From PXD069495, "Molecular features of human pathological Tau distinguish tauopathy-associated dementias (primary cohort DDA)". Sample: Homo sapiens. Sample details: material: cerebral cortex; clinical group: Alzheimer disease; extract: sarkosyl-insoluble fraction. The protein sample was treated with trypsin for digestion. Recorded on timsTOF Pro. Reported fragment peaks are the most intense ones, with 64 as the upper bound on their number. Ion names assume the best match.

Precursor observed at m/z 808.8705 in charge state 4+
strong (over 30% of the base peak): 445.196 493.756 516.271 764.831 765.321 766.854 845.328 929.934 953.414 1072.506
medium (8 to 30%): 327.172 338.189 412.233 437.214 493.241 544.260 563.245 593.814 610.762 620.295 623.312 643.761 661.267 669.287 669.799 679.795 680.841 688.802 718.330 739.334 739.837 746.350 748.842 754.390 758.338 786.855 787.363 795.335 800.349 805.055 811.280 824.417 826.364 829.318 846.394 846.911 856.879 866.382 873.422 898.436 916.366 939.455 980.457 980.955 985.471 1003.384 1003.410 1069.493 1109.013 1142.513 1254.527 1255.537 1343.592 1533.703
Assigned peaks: y3 (412.233); y6 (754.390); y8 (898.436); y9 (985.471); y9(2+) (493.241); y10 (1072.506); y13(2+) (718.330); y14(2+) (766.854); y17(2+) (929.934); y17(3+) (620.295); y18(2+) (980.457); b8 (826.364); b11 (1142.513); b15(2+) (786.855); y14-NH3(2+) (758.338); b11-NH3(2+) (563.245); b12-H2O (1255.537); y18(2+) isotope (980.955)
ID: TNSDSALHQSTMTPTQPESFSSGSQDVHQK [90%]
Modifications: none | Elemental formula: C132H206N40O53S | Bond coverage: 12 of 29 | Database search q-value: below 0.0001 | Protein match: CREB-regulated transcription coactivator 1 (CRTC1, Q6UUV9) | Taxon: Homo sapiens | Measured neutral mass: 3231.453 Da | Residues the ladder does not order: T1-H8, Q9-T11, P14-T15, E18-F20, G23-S24, Q25-V27, H28-K30